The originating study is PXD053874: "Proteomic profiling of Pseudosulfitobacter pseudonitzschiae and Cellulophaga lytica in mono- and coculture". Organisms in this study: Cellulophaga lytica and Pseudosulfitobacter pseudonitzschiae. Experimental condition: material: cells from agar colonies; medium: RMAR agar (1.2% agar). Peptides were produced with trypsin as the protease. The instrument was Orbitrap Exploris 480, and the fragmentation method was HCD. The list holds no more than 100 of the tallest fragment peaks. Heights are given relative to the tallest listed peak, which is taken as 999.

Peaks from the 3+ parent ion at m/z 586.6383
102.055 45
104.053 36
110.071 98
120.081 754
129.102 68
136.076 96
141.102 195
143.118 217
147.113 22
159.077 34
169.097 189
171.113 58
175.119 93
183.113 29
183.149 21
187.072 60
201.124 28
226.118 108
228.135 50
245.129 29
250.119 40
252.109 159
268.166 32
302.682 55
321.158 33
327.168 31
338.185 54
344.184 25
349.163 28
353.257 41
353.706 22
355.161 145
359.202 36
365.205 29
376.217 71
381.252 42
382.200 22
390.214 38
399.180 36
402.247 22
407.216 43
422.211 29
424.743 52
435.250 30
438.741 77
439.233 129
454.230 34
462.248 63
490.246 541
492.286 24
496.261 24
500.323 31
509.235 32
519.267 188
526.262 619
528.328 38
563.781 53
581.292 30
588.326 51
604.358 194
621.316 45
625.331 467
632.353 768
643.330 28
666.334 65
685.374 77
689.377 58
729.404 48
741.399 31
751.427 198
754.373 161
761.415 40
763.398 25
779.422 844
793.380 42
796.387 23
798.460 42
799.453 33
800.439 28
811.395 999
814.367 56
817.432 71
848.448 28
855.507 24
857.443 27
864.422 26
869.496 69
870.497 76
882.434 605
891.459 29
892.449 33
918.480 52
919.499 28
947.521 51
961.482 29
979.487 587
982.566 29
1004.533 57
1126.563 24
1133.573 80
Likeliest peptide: GGHPLGIFPAGEVSTYR
Assignment confidence: 99%
Runners-up: n/a
Modifications: none; Elemental formula: C80H120N22O23; Mass error: +1.9 ppm; Matched intensity: 82%; Organism: Cellulophaga lytica; Measured neutral mass: 1756.893 Da; Order not fixed by the main ion series: G1-H3
Fragment ions: y7+ at 811.40, b8+ at 779.42, b7+ at 632.35, imm(F) at 120.08, y4+ at 526.26, y8+ at 882.43, y9+ at 979.49, y9++ at 490.25, y5+ at 625.33, int. LG-CO at 143.12, a8+ at 751.43, int. PA-CO at 141.10, a7+ at 604.36, int. PA at 169.10, b6+ at 519.27, y6+ at 754.37, b3+ at 252.11, int. PAGE at 355.16, y3+ at 439.23, int. PAG at 226.12, imm(H) at 110.07, imm(Y) at 136.08, y1+ at 175.12, b12+ at 1133.57, b9++ at 438.74, b5+ at 462.25, int. GE at 187.07, int. LG at 171.11, b11+ at 1004.53, y2+ at 338.19, y10++ at 563.78, imm(E) at 102.06, int. PLGI at 381.25, y7-H2O+ at 793.38, b8-H2O+ at 761.42, b8++ at 390.21, int. GE-CO at 159.08, int. PAGEV at 454.23, y2-NH3+ at 321.16, int. PLG at 268.17, y4-NH3+ at 509.24, y9-H2O+ at 961.48, int. FP at 245.13, b4+ at 349.16, y8-H2O+ at 864.42, y10+ at 1126.56